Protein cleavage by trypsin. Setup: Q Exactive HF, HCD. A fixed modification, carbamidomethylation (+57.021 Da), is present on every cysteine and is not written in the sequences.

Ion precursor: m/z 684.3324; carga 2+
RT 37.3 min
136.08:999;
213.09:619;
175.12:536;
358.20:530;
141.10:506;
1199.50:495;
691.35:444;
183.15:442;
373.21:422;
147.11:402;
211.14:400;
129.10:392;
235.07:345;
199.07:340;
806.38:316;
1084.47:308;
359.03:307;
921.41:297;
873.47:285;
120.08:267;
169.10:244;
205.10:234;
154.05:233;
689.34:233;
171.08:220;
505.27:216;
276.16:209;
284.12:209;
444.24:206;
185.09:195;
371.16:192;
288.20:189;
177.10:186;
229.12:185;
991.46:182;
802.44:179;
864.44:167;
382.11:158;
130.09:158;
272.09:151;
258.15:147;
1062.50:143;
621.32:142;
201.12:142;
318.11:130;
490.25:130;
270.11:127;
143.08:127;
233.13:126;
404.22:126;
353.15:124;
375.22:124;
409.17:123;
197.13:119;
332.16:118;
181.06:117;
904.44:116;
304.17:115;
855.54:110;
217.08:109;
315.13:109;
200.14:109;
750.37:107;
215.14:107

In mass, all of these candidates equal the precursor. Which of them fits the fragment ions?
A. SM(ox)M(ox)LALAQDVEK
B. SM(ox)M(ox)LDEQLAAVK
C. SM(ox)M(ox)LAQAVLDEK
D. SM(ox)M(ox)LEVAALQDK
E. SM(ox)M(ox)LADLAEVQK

SM(ox)M(ox)LALAQDVEK, candidate A. Matched fragment ions of the b and y series: 8 for A, 4 for B, 6 for C, 4 for D and 5 for E.

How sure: almost certain
Labelled peaks: y1-H2O at 129.10 | y1-NH3 at 130.09 | y1 at 147.11 | b2-CH4SO at 171.08 | b2 at 235.07 | y2-H2O at 258.15 | y2 at 276.16 | b3-CH4SO at 318.11 | y3-NH3 at 358.20 | y3 at 375.22 | b3 at 382.11 | y4 at 490.25 | y6 at 689.34 | y8 at 873.47
Probably co-isolated: APDYDDWTTQR, charge 2, m/z 684.29; its peaks: b2 at 169.10 | y1 at 175.12 | b3 at 284.12 | y3 at 404.22 | y4 at 505.27 | y5 at 691.35 | y6 at 806.38 | y7 at 921.41 | y8 at 1084.47 | y9 at 1199.50